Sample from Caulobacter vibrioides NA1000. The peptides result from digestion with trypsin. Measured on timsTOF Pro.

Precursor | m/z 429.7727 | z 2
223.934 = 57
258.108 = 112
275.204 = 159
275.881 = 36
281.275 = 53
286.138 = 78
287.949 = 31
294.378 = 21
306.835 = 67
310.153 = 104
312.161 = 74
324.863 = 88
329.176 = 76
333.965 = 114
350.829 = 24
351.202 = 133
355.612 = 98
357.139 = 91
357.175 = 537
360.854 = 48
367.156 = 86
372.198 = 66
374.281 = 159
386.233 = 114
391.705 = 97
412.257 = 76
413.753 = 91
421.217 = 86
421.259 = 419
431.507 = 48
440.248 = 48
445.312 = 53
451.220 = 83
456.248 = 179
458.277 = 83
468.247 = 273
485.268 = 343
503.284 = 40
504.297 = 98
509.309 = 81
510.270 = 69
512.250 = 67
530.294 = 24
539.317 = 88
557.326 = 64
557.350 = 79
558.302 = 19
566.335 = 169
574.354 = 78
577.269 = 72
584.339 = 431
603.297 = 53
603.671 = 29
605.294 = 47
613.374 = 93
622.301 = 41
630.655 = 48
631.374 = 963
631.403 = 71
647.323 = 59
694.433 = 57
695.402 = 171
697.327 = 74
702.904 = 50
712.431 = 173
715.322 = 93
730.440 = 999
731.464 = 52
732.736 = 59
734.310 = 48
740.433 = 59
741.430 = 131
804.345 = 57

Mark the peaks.
- y7, 730.44
- y6, 631.37
- int. VGEA, 357.18
- b6, 584.34
- precursor-NH3^2, 421.26
- b5, 485.27
- b5-NH3, 468.25
- b7, 712.43
- b7-NH3, 695.40
- b6-H2O, 566.34
- y2, 275.20
- y3, 374.28
- int. GEA, 258.11
- y6-H2O, 613.37
- int. VGE, 286.14
- y5, 574.35
- y5-NH3, 557.33
- b7-H2O, 694.43
- y4, 445.31

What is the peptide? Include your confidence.
KVGEAVKK (very strong, 99%)

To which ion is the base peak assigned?
Assignment for m/z 730.440: y7, i.e. the last 7 residues (VGEAVKK), charge 1+.

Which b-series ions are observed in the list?
b5, b6 and b7.